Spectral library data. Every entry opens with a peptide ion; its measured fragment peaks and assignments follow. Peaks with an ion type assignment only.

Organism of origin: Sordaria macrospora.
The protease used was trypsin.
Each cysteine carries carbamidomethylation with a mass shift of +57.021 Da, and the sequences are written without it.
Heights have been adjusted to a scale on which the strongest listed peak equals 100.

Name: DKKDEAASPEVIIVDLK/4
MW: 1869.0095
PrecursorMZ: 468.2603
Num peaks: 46
129.101 21 y1-H2O+
130.087 7 y1-NH3+
143.081 2 int. AA
147.112 18 y1+
157.096 2 int. SP-CO
159.076 2 int. AS
185.091 6 int. SP
185.164 13 int. VI-CO
199.180 18 int. II-CO
213.160 9 int. VI
215.102 2 int. VD
226.118 5 b2-H2O+
227.102 38 b2-NH3+
227.174 10 int. II
242.185 6 y2-H2O+
244.128 5 b2+
245.077 2 int. DE
260.196 59 y2+
314.134 9 int. SPE
316.112 2 int. DEA
326.171 11 int. PEV
326.242 2 int. VII
328.186 39 int. IVD
342.201 2 int. EVI
375.223 27 y3+
413.205 3 int. SPEV
441.272 13 int. IIVD
456.280 2 y4-H2O+
474.292 50 y4+
527.741 6 b10-NH3++
577.277 2 b11-NH3++
587.375 100 y5+
616.291 3 b5+
687.327 3 b6+
700.458 41 y6+
730.369 3 a7+
740.347 3 b7-H2O+
758.364 20 b7+
799.520 7 y7+
827.380 25 b8-H2O+
845.399 56 b8+
924.433 4 b9-H2O+
942.452 10 b9+
1043.502 6 a10+
1071.496 78 b10+
1170.549 18 b11+
Estimated confidence: firm, 99%

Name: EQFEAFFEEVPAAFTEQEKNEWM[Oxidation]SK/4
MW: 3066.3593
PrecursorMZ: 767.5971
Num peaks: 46
234.146 4 y2+
240.100 4 b2-H2O+
240.134 8 int. PAA
241.082 2 b2-NH3+
249.123 3 int. FT
258.109 2 b2+
259.092 6 int. EE
277.118 13 int. FE
348.155 6 int. FEA
381.174 3 y3+
388.153 2 b3-NH3+
405.176 2 b3+
406.162 5 int. FEE
424.186 2 int. FFE
495.222 2 int. FEAF
503.261 2 y4-CH4SO+
516.204 4 b4-H2O+
534.224 2 b4+
553.231 2 int. FFEE
567.260 3 y4+
587.244 9 b5-H2O+
605.267 6 b5+
617.292 2 int. PAAFTE
696.303 1 y5+
734.315 7 b6-H2O+
752.328 15 b6+
810.341 5 y6+
881.378 3 b7-H2O+
882.365 3 b7-NH3+
899.399 5 b7+
938.444 3 y7+
1010.412 3 b8-H2O+
1028.434 8 b8+
1067.469 4 y8+
1157.483 10 b9+
1177.516 1 y9-H2O+
1195.525 3 y9+
1324.568 2 y10+
1425.618 7 y11+
1508.693 1 y12-CH4SO+
1572.700 9 y12+
1643.740 11 y13+
1714.758 9 y14+
1747.830 35 y15-CH4SO+
1793.803 7 y15-H2O+
1811.827 100 y15+
Estimated confidence: firm, 99%

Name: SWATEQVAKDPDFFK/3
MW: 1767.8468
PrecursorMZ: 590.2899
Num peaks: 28
129.102 15 y1-H2O+
130.086 9 y1-NH3+
147.113 16 y1+
155.082 7 int. AT-H2O
159.091 9 imm. W
173.092 4 int. AT
200.140 4 int. AK
213.087 5 int. DP
240.098 6 int. EQ-H2O
246.124 100 a2+
258.108 9 int. EQ
274.118 46 b2+
294.181 14 y2+
359.156 10 int. TEQ
430.191 9 int. ATEQ
441.249 20 y3+
507.227 5 int. PDFF
653.329 89 y5+
662.332 6 y11++
712.856 8 y12++
739.366 3 y13-H2O++
748.374 23 y13++
750.342 6 y6-H2O+
768.354 15 y6+
896.455 15 y7+
967.490 50 y8+
1066.556 29 y9+
1194.611 3 y10+
Estimated confidence: firm, 99%

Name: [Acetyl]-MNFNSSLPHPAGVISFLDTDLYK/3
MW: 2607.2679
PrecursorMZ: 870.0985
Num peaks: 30
202.082 5 int. NS
234.124 30 int. NF-CO
262.118 16 int. NF
288.101 64 b2+
310.176 14 y2+
325.185 6 int. PAGV
349.149 2 int. FNS
407.173 9 a3+
423.258 10 y3+
435.170 17 b3+
438.267 3 int. PAGVI
445.190 4 int. LDTD
538.280 5 y4+
549.208 2 b4+
559.292 9 int. PHPAGV
636.232 2 b5+
639.335 16 y5+
754.358 25 y6+
829.936 3 y15-NH3++
867.442 25 y7+
1014.506 11 y8+
1030.527 4 y19++
1087.560 10 y20++
1088.052 25 y20++ 13C
1101.546 43 y9+
1214.626 14 y10+
1441.733 6 y13+
1521.806 3 y14-NH3+
1538.802 100 y14+
1772.915 31 y16+
Estimated confidence: firm, 99%

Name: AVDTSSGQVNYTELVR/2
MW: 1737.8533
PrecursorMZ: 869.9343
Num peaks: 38
143.118 34 a2+
171.077 5 int. TS-H2O
171.113 24 b2+
175.119 22 y1+
189.087 7 int. TS
199.072 4 int. DT-H2O
215.102 5 int. VD
217.082 20 int. DT
273.120 2 int. SGQ
274.186 11 y2+
286.140 19 b3+
298.140 2 int. VDT-H2O
316.150 2 int. VDT
360.153 2 int. SSGQ
369.178 5 b4-H2O+
387.187 13 b4+
387.271 13 y3+
456.209 10 b5-H2O+
474.218 4 b5+
516.313 11 y4+
543.240 6 b6-H2O+
617.362 27 y5+
746.329 7 b8+
780.423 28 y6+
845.393 4 b9+
877.438 5 y7-NH3+
894.472 100 y7+
993.533 70 y8+
1104.556 7 y9-NH3+
1121.591 26 y9+
1161.595 8 y10-NH3+
1178.614 83 y10+
1248.616 8 y11-NH3+
1265.649 93 y11+
1334.663 5 y12-H2O+
1335.642 4 y12-NH3+
1352.673 71 y12+
1568.759 24 y14+
Estimated confidence: firm, 99%